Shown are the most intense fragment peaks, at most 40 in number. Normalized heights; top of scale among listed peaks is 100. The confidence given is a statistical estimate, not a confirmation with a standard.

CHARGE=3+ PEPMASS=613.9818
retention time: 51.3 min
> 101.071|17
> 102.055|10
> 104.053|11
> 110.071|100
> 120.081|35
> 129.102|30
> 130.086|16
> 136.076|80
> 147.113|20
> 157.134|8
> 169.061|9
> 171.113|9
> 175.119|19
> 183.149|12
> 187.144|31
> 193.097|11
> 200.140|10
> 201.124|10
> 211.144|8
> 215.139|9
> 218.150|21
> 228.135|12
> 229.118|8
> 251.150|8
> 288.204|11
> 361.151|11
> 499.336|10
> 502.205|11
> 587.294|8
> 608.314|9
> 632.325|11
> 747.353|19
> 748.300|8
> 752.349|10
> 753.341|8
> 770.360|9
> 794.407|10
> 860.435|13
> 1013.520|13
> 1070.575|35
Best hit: QGGYNIHPLIDALDDAK
Match probability: 0.90
Other contenders: none
Modifications: none; Calculated mass: 1838.9163 Da; Error: +4.0 ppm; Intensity explained: 67%; Bonds covered: 6 of 16; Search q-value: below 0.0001
Interpreted peaks: a1 101.071 | immonium H 110.071 | y1-H2O 129.102 | y1-NH3 130.086 | immonium Y 136.076 | y1 147.113 | b2-NH3 169.061 | int(PL-CO) 183.149 | y2-H2O 200.140 | y2-NH3 201.124 | int(PL) 211.144 | y2 218.150 | int(NI) 228.135 | int(ID) 229.118 | int(IH) 251.150 | b5-H2O 502.205 | y6 632.325 | y7 747.353 | b7-H2O 752.349 | b7 770.360 | y8 860.435 | y10 1070.575

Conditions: Protein digestion was performed with trypsin. Precursor fragmentation: HCD.